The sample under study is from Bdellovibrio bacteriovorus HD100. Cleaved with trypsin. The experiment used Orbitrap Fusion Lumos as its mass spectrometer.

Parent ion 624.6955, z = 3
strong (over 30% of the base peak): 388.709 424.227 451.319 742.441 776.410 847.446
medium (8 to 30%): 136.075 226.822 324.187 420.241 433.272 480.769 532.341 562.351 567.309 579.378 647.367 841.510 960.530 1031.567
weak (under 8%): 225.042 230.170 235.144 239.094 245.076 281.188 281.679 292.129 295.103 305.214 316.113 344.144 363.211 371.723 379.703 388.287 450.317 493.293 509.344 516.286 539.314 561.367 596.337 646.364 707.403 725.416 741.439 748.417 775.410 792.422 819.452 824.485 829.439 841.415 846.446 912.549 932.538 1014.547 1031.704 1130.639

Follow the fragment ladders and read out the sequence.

The precursor is at m/z 624.6955, its charge is 3+, and its neutral mass is 1871.065 Da.

y ions: C-terminus first, starting mass water plus a proton (19.018):
y1 451.319: +432.301 = K(+304.21)
y2 579.378: +128.059 = Q
y3 742.441: +163.063 = Y
y4 841.510: +99.069 = V
y5 912.549: +71.039 = A
From: last y ion; to: whole peptide (MH+); difference: 959.52 = an unassigned stretch

Reading from the N-terminal end, the b series starts at a proton (1.007):
b1 433.272: +432.265 = Q with the terminal +304.21
b2 532.341: +99.069 = V
b3 647.367: +115.026 = D
b4 776.410: +129.043 = E
b5 847.446: +71.036 = A
b6 960.530: +113.084 = L/I
b7 1031.567: +71.037 = A
b8 1130.639: +99.072 = V
Remaining mass between the last b ion and MH+ - H2O: 723.42 = an unassigned stretch

The matched peptide reads (tmtpro)-QVDEALAVYQK(tmtpro) and has a calculated mass of 1871.065 Da. The mass differences alone cannot distinguish L from I.

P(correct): 0.99
Assignments: immonium Y at 136.075; internal DE at 245.076; y2-NH3^2+ at 281.679; internal YQ at 292.129; cleaved tag at 305.214; internal DEA at 316.113; internal VDE at 344.144; y3-NH3^2+ at 363.211; y3^2+ at 371.723; b1 at 433.272; y1 at 451.319; b2 at 532.341; y2-H2O at 561.367; y2-NH3 at 562.351; y2 at 579.378; b3 at 647.367; y3-NH3 at 725.416; y3 at 742.441; a4 at 748.417; b4 at 776.410; a5 at 819.452; y4-NH3 at 824.485; b5-H2O at 829.439; y4 at 841.510; b5 at 847.446; y5 at 912.549; a6 at 932.538; b6 at 960.530; b7-NH3 at 1014.547; b7 at 1031.567; b8 at 1130.639